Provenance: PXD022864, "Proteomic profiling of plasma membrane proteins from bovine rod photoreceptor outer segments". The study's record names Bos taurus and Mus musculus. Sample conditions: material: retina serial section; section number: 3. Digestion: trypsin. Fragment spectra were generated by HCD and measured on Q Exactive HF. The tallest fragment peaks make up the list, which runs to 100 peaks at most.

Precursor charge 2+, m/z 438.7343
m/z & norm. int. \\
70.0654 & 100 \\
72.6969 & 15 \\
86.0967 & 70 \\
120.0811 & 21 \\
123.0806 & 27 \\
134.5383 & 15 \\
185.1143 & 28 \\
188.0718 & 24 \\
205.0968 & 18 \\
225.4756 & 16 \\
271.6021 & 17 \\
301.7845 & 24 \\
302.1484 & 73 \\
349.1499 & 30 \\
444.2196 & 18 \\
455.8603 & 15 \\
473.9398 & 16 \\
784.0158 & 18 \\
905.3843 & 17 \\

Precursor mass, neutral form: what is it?
875.454 Da, where the mass equals 2 times (m/z − 1.00728).

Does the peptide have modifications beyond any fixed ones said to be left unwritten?
No, none to report.

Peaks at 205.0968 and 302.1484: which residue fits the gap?
They sit 97.0516 apart, and that matches proline (P) (residue mass 97.0528).

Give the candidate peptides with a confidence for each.
QYGIIPW (prob. 90%)

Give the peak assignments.
70.07 Imm-P; 86.10 Imm-L/I; 205.10 y1; 302.15 y2; 349.15 b3; 444.22 b4-H2O

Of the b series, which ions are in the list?
b3.

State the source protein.
Neuronal membrane glycoprotein M6-b (Gpm6b, P35803, Mus musculus), residues 231 to 237; it is shared, with other genes numbering 1.

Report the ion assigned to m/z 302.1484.
That peak, m/z 302.1484, is y2: the last 2 residues (PW), charge 1+.